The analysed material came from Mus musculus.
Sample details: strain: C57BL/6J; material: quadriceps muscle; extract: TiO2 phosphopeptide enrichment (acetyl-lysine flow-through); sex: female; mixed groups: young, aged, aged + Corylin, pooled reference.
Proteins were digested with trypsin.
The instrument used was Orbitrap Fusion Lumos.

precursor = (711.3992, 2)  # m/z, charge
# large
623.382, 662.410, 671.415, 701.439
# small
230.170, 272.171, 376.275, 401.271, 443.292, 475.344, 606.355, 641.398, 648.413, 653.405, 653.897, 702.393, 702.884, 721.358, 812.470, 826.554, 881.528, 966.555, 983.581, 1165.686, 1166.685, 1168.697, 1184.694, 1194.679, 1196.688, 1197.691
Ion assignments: 376.275 is y1 +K[TMT6plex], 475.344 is y2 +V, 701.439 is y4 +PE, 443.292 is b2 +[TMT6plex]-GR, 721.358 is b4 +PT[Phospho], 881.528 is y6-98, 623.382 is b4-98, 662.410 is parent-98^2, 702.393 is parent-18^2, 702.884 is parent-17^2, 230.170 is tag ion
Top hit: [TMT6plex]-GRPT[Phospho]PEVK[TMT6plex] - 0.99
Matched intensity: 69%
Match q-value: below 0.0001
Neutral mass: 1420.784 Da
Residues the ladder does not order: G1-R2, P3-T4, P5-E6